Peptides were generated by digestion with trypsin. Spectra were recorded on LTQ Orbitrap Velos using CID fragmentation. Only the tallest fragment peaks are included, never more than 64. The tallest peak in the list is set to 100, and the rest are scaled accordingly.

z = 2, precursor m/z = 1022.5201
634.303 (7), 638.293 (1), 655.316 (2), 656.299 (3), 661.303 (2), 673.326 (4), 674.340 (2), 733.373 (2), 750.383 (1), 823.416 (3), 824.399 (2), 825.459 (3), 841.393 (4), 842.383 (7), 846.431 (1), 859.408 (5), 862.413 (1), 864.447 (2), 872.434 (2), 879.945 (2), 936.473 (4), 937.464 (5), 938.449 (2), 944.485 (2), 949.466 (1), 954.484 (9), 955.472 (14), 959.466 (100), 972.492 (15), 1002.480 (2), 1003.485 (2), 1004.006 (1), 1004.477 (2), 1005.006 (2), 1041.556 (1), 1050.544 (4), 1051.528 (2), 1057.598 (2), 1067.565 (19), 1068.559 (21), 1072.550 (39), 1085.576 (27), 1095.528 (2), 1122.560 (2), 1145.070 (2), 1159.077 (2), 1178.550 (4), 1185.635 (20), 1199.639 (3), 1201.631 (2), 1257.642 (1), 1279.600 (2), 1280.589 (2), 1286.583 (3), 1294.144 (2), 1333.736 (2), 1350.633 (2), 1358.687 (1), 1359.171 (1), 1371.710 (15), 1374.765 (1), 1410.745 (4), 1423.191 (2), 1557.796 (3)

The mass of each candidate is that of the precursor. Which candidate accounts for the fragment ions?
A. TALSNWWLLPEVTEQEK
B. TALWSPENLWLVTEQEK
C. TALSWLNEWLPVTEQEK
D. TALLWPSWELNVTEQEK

A; TALSNWWLLPEVTEQEK. Ion types: b and y; matched: 15 for A, 5 for B, 5 for C and 5 for D.

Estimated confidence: 99%
Peak assignments: 634.303 [y5] | 655.316 [b6-H2O] | 656.299 [b6-NH3] | 673.326 [b6] | 733.373 [y6] | 841.393 [b7-H2O] | 842.383 [b7-NH3] | 859.408 [b7] | 862.413 [y7] | 879.945 [y14 2+] | 936.473 [y15 2+] | 954.484 [b8-H2O] | 955.472 [b8-NH3] | 959.466 [y8] | 972.492 [b8] | 1067.565 [b9-H2O] | 1068.559 [b9-NH3] | 1072.550 [y9] | 1085.576 [b9] | 1185.635 [y10] | 1371.710 [y11] | 1410.745 [b12] | 1557.796 [y12]